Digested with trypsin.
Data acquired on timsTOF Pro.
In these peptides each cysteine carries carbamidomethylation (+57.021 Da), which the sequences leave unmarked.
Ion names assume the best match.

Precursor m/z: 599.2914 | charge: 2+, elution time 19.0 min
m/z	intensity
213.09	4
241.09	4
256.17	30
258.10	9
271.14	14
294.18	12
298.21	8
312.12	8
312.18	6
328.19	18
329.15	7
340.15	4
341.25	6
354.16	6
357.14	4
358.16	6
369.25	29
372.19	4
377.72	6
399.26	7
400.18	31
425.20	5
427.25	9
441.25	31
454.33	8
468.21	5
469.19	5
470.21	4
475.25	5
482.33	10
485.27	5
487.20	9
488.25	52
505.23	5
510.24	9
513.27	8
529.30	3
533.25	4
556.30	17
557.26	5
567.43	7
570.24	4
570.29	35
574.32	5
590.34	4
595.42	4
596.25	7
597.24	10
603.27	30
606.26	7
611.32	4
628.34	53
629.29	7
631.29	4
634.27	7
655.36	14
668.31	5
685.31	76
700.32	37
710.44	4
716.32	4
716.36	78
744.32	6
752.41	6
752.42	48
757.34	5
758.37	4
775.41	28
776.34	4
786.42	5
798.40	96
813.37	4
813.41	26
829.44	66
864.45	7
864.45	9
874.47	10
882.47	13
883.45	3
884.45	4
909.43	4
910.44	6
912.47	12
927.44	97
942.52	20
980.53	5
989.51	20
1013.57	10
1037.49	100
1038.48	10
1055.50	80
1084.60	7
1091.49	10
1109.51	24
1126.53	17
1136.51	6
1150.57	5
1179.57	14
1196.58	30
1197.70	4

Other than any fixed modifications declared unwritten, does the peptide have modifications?
Modifications to report: none.

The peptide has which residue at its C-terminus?
Lysine, i.e. K.

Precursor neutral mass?
It is 1196.568 Da, since (m/z − 1.00728) × 2 gives that value.

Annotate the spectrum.
| m/z | ion |
|---|---|
| 294.18 | y(2) |
| 441.25 | y(3) |
| 570.29 | y(4) |
| 685.31 | y(5) |
| 798.40 | y(6) |
| 927.44 | y(7) |
| 1055.50 | y(8) |
| 1126.53 | y(9) |
| 271.14 | b(3) |
| 400.18 | b(4) |
| 513.27 | b(5) |
| 757.34 | b(7) |
| 909.43 | y(7)-H2O |
| 1037.49 | y(8)-H2O |
| 1038.48 | y(8)-NH3 |
| 1109.51 | y(9)-NH3 |
| 372.19 | a(4) |
| 485.27 | a(5) |
| 329.15 | internal AQE |
| 358.16 | internal ELD |
| 487.20 | internal ELDE |
| 505.23 | internal LDEF |

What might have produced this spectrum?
{"AAQELDEFFK": "99%"}
Likely co-fragmented peptide: IAAILLDPESR, 2+, precursor 599.35. Ions: b(3) 256.17, b(4) 369.25, b(5) 482.33, y(4) 488.25, b(6) 595.42, y(5) 603.27, b(7) 710.44, y(6) 716.36, y(7) 829.44, y(8) 942.52, y(9) 1013.57, y(10) 1084.60